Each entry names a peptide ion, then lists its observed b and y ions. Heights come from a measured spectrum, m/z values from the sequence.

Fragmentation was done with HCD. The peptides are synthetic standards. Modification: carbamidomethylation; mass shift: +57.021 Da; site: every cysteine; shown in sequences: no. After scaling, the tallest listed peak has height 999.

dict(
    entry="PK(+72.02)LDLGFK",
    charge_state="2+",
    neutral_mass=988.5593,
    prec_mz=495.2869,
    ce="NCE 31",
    ions={147.113: (999, "y1"), 263.647: (9, "b4^2"), 294.181: (293, "y2"), 298.176: (668, "b2"), 320.189: (20, "b5^2"), 348.700: (6, "b6^2"), 351.203: (253, "y3"), 411.260: (106, "b3"), 422.234: (55, "b7^2"), 446.761: (57, "y7^2"), 464.287: (612, "y4"), 526.287: (564, "b4"), 579.314: (212, "y5"), 639.371: (25, "b5"), 692.398: (671, "y6"), 696.393: (185, "b6"), 843.461: (18, "b7"), 892.514: (440, "y7")}
)

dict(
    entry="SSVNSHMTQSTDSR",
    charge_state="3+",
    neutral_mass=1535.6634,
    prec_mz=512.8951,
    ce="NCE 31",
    ions={175.071: (466, "b2"), 175.119: (145, "y1"), 239.616: (26, "y4^2"), 262.151: (999, "y2"), 283.132: (33, "y5^2"), 306.640: (7, "b6^2"), 377.178: (108, "y3"), 388.183: (28, "b4"), 422.685: (22, "b8^2"), 478.226: (135, "y4"), 486.714: (14, "b9^2"), 531.735: (209, "y9^2"), 565.258: (352, "y5"), 575.251: (146, "y10^2"), 580.754: (4, "b11^2"), 612.274: (37, "b6"), 632.273: (404, "y11^2"), 638.267: (85, "b12^2"), 681.807: (316, "y12^2"), 693.316: (149, "y6"), 725.323: (174, "y13^2"), 743.314: (27, "b7"), 794.364: (332, "y7"), 844.362: (31, "b8"), 925.404: (226, "y8"), 972.420: (17, "b9"), 1062.463: (37, "y9"), 1149.495: (27, "y10"), 1263.538: (24, "y11"), 1275.527: (2, "b12")}
)

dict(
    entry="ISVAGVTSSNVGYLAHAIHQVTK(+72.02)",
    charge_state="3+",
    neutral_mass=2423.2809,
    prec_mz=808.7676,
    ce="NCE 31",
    ions={110.071: (285, "y1^2"), 201.123: (999, "b2"), 219.134: (280, "y1"), 300.192: (462, "b3"), 320.182: (995, "y2"), 371.229: (427, "b4"), 399.229: (90, "y6^2"), 419.250: (120, "y3"), 428.250: (121, "b5"), 547.309: (49, "y4"), 595.338: (27, "y10^2"), 676.870: (50, "y11^2"), 684.367: (430, "y5"), 754.915: (131, "y13^2"), 797.452: (43, "y6"), 802.430: (45, "b9"), 811.936: (74, "y14^2"), 868.489: (32, "y7"), 898.968: (352, "y16^2"), 939.497: (265, "b19^2"), 949.492: (328, "y17^2"), 999.026: (222, "y18^2"), 1005.548: (259, "y8"), 1015.542: (207, "b11"), 1027.537: (515, "y19^2"), 1072.563: (85, "b12"), 1076.585: (433, "y9"), 1156.106: (123, "y22^2"), 1189.669: (206, "y10"), 1235.627: (17, "b13"), 1352.732: (65, "y11"), 1409.754: (467, "y12"), 1709.897: (233, "y15"), 1796.929: (41, "y16")}
)

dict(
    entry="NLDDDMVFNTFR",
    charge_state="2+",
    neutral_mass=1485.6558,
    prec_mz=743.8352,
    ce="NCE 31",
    ions={175.119: (799, "y1"), 228.134: (944, "b2"), 322.187: (86, "y2"), 343.161: (209, "b3"), 423.235: (382, "y3"), 458.188: (136, "b4"), 515.245: (10, "y8^2"), 537.278: (267, "y4"), 573.215: (168, "b5"), 630.272: (10, "y10^2"), 684.346: (999, "y5"), 704.256: (10, "b6"), 783.415: (630, "y6"), 803.324: (17, "b7"), 914.455: (216, "y7"), 1029.482: (175, "y8"), 1064.435: (8, "b9"), 1144.509: (190, "y9"), 1259.536: (319, "y10")}
)

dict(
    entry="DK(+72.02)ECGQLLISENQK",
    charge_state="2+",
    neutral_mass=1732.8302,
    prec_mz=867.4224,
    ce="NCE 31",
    ions={147.113: (168, "y1"), 275.171: (61, "y2"), 316.150: (627, "b2"), 389.214: (326, "y3"), 445.193: (462, "b3"), 518.257: (173, "y4"), 605.289: (999, "y5"), 662.245: (98, "b5"), 709.851: (8, "y12^2"), 718.373: (456, "y6"), 730.340: (1, "b12^2"), 831.457: (357, "y7"), 944.541: (236, "y8"), 1072.600: (27, "y9"), 1129.621: (274, "y10"), 1459.673: (39, "b12")}
)

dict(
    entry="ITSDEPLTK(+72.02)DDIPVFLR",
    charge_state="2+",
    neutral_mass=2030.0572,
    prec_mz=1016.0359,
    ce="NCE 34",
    ions={175.119: (307, "y1"), 215.139: (260, "b2"), 288.203: (89, "y2"), 302.171: (74, "b3"), 417.198: (152, "b4"), 435.271: (145, "y3"), 529.274: (29, "b9^2"), 534.340: (38, "y4"), 546.241: (39, "b5"), 631.393: (999, "y5"), 638.351: (28, "y10^2"), 643.293: (39, "b6"), 644.301: (43, "b11^2"), 743.419: (116, "y12^2"), 744.477: (619, "y6"), 756.377: (36, "b7"), 859.504: (286, "y7"), 974.531: (499, "y8"), 1057.541: (28, "b9"), 1172.568: (26, "b10"), 1174.647: (433, "y9"), 1275.694: (516, "y10"), 1388.778: (249, "y11"), 1485.831: (833, "y12"), 1614.874: (43, "y13"), 1816.933: (50, "y15")}
)

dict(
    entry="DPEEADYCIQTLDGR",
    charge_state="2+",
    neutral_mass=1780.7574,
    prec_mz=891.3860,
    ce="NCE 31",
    ions={175.119: (98, "y1"), 213.087: (199, "b2"), 232.140: (132, "y2"), 342.130: (183, "b3"), 347.167: (118, "y3"), 460.251: (44, "y4"), 471.172: (72, "b4"), 542.209: (257, "b5"), 561.299: (106, "y5"), 620.785: (17, "y10^2"), 657.236: (7, "b6"), 689.358: (92, "y6"), 785.346: (70, "y13^2"), 802.442: (999, "y7"), 820.300: (6, "b7"), 1093.414: (4, "b9"), 1125.536: (99, "y9"), 1240.563: (71, "y10"), 1311.600: (43, "y11")}
)

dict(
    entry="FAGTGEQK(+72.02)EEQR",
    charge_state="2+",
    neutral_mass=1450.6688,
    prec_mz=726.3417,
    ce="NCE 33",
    ions={175.119: (999, "y1"), 219.113: (175, "b2"), 303.178: (180, "y2"), 432.220: (132, "y3"), 561.263: (119, "y4"), 652.807: (145, "y11^2"), 761.379: (239, "y5"), 1018.480: (104, "y7"), 1075.501: (363, "y8"), 1233.571: (205, "y10")}
)

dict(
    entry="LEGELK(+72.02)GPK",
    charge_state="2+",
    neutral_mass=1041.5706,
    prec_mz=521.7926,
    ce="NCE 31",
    ions={147.113: (197, "y1"), 243.134: (414, "b2"), 244.166: (102, "y2"), 251.155: (39, "y4^2"), 300.155: (44, "b3"), 301.187: (260, "y3"), 307.697: (14, "y5^2"), 372.219: (2, "y6^2"), 400.729: (13, "y7^2"), 465.251: (105, "y8^2"), 501.303: (158, "y4"), 614.387: (102, "y5"), 742.398: (10, "b6"), 743.430: (56, "y6"), 800.451: (999, "y7"), 896.472: (3, "b8"), 929.494: (246, "y8")}
)